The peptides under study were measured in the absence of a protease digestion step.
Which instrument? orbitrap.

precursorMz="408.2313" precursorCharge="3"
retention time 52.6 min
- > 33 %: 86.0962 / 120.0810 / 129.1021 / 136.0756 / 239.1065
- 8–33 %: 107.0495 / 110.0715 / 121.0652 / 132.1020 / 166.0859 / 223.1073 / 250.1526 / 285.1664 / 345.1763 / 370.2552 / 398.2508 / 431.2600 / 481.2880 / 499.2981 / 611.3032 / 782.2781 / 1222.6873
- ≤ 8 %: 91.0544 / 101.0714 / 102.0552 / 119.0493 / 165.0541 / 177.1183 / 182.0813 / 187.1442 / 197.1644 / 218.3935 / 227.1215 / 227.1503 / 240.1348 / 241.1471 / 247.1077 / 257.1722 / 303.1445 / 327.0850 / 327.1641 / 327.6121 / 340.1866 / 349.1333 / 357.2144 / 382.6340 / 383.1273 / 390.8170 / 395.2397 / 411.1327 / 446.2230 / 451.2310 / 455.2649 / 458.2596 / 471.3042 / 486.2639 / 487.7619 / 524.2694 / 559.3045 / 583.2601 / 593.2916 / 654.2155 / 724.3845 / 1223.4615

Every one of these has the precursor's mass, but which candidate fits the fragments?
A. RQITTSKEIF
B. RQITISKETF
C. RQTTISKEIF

Best fit: B
Matched ions (b and y): 6 for A, 8 for B and 2 for C.

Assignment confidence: near certain, 99%
Fragment ions: 166.0859 = y(1) +F | 524.2694 = y(4) +KET | 611.3032 = y(5) +S | 724.3845 = y(6) +I | 285.1664 = b(2) +RQ | 398.2508 = b(3) +I | 499.2981 = b(4) +T | 250.1526 = b(4)^2 | 593.2916 = y(5)-H2O | 481.2880 = b(4)-H2O | 241.1471 = b(4)-H2O^2 | 257.1722 = a(2) | 370.2552 = a(3) | 471.3042 = a(4) | 327.1641 = int. SKE-H2O | 345.1763 = int. SKE | 446.2230 = int. SKET | 458.2596 = int. ISKE | 86.0962 = imm L/I | 101.0714 = imm Q | 102.0552 = imm E | 120.0810 = imm F